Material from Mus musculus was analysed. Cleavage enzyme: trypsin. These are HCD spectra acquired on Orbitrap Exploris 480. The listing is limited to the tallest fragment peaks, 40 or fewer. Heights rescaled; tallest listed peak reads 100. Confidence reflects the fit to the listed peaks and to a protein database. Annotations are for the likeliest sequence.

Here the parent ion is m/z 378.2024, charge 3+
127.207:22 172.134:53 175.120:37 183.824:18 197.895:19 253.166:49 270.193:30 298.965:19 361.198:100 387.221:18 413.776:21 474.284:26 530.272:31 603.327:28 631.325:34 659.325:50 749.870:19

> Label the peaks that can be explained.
{"y1": 175.120, "y2": 361.198, "y3": 474.284, "y4": 603.327, "b2": 270.193, "b4": 530.272, "b5": 659.325, "b2-17": 253.166, "a5": 631.325}

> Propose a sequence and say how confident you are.
LRMEELWR, almost certain, 99%

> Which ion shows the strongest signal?
At m/z 361.198 the ion is y2, which denotes the last 2 residues (WR), charge 1+.

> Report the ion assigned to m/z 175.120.
m/z 175.120, ion y1, the last residue (R), charge 1+.

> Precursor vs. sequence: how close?
Expected m/z 378.2026; deviation -0.5 ppm.